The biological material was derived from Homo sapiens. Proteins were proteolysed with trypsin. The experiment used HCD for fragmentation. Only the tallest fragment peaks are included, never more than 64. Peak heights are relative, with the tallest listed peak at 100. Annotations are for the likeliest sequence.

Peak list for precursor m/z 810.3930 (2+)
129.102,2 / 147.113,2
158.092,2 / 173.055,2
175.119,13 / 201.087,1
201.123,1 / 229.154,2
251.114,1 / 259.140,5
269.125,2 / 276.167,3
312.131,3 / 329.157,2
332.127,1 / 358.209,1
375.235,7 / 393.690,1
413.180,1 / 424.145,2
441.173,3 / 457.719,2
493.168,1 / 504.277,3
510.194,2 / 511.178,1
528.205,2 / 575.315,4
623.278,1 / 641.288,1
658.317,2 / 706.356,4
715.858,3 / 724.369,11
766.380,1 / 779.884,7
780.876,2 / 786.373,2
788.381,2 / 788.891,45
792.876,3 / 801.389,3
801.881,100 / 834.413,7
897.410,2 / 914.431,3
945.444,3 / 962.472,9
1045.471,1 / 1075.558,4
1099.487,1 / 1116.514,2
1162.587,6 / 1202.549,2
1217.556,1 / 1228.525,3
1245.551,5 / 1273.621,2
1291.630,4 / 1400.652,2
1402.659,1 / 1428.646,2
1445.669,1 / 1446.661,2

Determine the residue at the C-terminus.
That is arginine (R).

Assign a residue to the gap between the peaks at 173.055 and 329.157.
A residue mass of 156.101, that of arginine (R), matches the observed gap of 156.102.

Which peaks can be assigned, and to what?
y1-17	158.092
b1	173.055
y1	175.119
internal-AE	201.087
internal-SL	201.123
y2-17	259.140
y2	276.167
b2-17	312.131
b2	329.157
internal-MAE	332.127
y3-17	358.209
y3	375.235
b6^2	393.690
b3-17	441.173
b7^2	457.719
y4	504.277
b4-17	528.205
y5	575.315
b10^2	623.278
b5-17	641.288
b5	658.317
y6	706.356
y12-17^2	715.858
y12^2	724.369
b6	786.373
parent-18^2	801.389
parent-17^2	801.881
y7	834.413
b7-17	897.410
b7	914.431
y8-17	945.444
y8	962.472
b8	1045.471
y9	1075.558
b9-17	1099.487
b9	1116.514
y10	1162.587
a10	1217.556
b10-17	1228.525
b10	1245.551
y11-18	1273.621
y11	1291.630
b12-17	1428.646
b12	1445.669
b12 13C	1446.661

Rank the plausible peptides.
#1 [Carbamyl]-ERESLQQMAEVTR 0.99

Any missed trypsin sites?
1, after R2.

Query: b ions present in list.
b1, b2, b5, b6, b7, b8, b9, b10 and b12.